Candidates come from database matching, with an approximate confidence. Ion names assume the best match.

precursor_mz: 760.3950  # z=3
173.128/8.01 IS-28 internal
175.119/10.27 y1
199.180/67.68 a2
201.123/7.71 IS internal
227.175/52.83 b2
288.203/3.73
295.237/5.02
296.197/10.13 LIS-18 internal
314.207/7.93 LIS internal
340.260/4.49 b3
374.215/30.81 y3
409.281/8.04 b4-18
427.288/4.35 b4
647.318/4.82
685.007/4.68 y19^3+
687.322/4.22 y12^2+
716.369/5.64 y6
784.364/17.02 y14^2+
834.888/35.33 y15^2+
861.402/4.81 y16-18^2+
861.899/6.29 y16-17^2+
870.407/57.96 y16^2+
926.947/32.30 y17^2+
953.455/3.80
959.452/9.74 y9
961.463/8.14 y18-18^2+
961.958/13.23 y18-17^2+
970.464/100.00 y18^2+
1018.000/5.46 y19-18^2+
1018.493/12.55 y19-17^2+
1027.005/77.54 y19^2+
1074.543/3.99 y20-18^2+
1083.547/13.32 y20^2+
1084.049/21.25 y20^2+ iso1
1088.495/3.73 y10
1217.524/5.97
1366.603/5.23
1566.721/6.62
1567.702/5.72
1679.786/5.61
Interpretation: ILISLATGHREEGGENLDQAR
Estimated probability: 99%
Not ruled out: n/a
PTMs: none; Theoretical neutral mass: 2278.1666 Da; Intensity explained: 93%; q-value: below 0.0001; From protein: Annexin A6 (ANXA6, P08133); Position in protein: 500-520; Order not fixed by the main ion series: G8-H9, R10-E11, G13-E15, N16-D18, Q19-A20

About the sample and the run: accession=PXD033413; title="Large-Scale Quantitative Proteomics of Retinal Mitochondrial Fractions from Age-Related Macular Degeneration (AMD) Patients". Sample: Homo sapiens. Sample conditions: material: retinal pigment epithelium, organelle-enriched fraction; clinical group: no AMD (Minnesota Grading System stage 1). Digestion: trypsin. MS/MS acquired on Orbitrap Fusion Lumos.